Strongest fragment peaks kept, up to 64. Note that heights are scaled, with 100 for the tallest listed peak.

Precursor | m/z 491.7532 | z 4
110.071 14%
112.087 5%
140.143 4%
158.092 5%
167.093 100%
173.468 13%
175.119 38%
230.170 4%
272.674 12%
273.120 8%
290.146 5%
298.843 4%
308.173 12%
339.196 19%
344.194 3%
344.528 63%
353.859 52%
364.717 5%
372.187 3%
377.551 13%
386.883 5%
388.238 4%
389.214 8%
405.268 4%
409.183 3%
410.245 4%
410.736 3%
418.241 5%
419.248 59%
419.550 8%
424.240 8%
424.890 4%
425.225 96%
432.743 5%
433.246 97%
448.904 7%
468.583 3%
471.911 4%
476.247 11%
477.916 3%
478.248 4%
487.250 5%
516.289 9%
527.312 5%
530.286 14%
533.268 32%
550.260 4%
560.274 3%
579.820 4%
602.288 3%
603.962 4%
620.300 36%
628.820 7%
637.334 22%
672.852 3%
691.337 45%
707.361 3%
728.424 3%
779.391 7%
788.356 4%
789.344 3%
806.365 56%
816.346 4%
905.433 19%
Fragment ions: 175.119 y1, 290.146 y2, 389.214 y3, 476.247 y4, 533.268 y5, 620.300 y6, 691.337 y7, 806.365 y8, 905.433 y9, 550.260 y10++, 388.238 b2, 272.674 b3++, 728.424 b5, 364.717 b5++, 433.246 b6++, 530.286 b7++, 353.859 b7+++, 579.820 b8++, 386.883 b8+++, 637.334 b9++, 425.225 b9+++, 672.852 b10++, 448.904 b10+++, 477.916 b11+++, 158.092 y1-NH3, 273.120 y2-NH3, 372.187 y3-NH3, 602.288 y6-H2O, 788.356 y8-H2O, 789.344 y8-NH3, 527.312 b3-NH3, 424.240 b6-H2O++, 628.820 b9-NH3++, 707.361 b11-H2O++, 779.391 b13-H2O++, 487.250 parent-H2O++++, 409.183 internal H(+57.02)VD, 110.071 immonium H, 112.087 immonium R-NH3, 230.170 cleaved tag, 478.248 b11+++ 13C
What it could be:
  (+229.16)-GTRPSHH(+57.02)VDASGSVDR - 90%
Mass error: +0.7 ppm
Intensity explained: 66%
From protein: 40S ribosomal protein S19-like protein (CTHT_0071200, G0SFK8)
Location: 87-102
Organism: Chaetomium thermophilum
Observed mass: 1962.984 Da
Stretches of unproven order: G1-T2, P4-S5

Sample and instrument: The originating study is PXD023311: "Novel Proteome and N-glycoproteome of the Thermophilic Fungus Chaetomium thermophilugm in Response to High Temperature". Sampled organism(s): Thermochaetoides thermophila. Experimental condition: strain: CGMCC 3.17990; material: mycelium; medium: CCM medium; time: 3 days growth; temperature: 30, 50 and 55 °C mixed in one TMT set; fraction: 4. Proteolysis was carried out with trypsin. Recorded with HCD fragmentation (instrument: Q Exactive Plus).